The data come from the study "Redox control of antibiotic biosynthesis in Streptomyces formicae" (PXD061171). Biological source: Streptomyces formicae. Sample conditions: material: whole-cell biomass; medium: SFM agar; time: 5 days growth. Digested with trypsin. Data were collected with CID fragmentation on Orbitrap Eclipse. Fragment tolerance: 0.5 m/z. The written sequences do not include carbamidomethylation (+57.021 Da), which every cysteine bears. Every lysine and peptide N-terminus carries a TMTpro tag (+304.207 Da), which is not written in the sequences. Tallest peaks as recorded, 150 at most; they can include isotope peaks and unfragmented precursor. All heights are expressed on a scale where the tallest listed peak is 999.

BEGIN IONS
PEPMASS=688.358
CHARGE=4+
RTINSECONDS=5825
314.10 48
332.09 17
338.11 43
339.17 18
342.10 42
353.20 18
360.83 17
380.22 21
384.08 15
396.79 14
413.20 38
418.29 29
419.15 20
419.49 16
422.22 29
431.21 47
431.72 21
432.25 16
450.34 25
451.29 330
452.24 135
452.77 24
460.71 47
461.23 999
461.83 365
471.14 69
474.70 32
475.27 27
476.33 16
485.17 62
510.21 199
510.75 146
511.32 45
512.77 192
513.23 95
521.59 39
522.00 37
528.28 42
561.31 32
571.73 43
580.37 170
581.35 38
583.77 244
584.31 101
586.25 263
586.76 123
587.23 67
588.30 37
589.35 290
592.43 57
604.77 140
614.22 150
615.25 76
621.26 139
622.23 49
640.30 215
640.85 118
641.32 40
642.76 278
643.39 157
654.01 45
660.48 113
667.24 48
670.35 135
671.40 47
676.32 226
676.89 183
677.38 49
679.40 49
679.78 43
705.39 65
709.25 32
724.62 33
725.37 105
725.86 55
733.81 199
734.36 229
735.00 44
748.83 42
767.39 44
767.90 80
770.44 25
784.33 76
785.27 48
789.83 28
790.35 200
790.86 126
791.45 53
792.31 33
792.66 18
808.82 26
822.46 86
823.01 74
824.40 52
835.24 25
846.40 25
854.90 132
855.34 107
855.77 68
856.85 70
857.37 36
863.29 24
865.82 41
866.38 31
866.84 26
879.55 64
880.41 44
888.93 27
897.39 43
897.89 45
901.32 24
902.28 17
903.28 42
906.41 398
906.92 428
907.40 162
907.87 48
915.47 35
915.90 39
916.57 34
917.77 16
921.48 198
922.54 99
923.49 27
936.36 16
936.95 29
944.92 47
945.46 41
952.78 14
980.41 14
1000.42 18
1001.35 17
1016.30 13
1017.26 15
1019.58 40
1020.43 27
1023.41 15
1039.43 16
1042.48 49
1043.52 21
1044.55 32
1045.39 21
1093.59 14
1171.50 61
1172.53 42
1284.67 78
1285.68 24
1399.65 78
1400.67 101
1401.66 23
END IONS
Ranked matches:
1. TWISSYEIDPFSVPDEEK 0.99
Chemical formula: C114[13C]14H190N22[15N]4O40 | Monoisotopic mass: 2749.3984 Da | Protein: TldD family protein, Actinobacterial subgroup (KY5_1721, A0A291Q4W2) | Residues: 125-142 | Order not shown by the fragments: T1-W2, P10-F11, D15-E16
Fragment annotation:
- 461.23: y5++
- 906.92: b13-H2O++
- 451.29: y1
- 734.36: y10++
- 676.32: y9++
- 790.35: y11++
- 921.48: y5
- 580.37: y2
- 510.75: y6++
- 452.24: y1 M+1
- 854.90: y12++
- 922.54: y5 M+1
- 822.46: b11++
- 1284.67: b8
- 1399.65: b9
- 705.39: b3
- 879.55: b5
- 1171.50: b7
- 592.43: b2
- 824.40: y4
- 1042.48: b6
- 880.41: b5 M+1
- 1172.53: b7 M+1
- 581.35: y2 M+1
- 1285.68: b8 M+1
- 1043.52: b6 M+1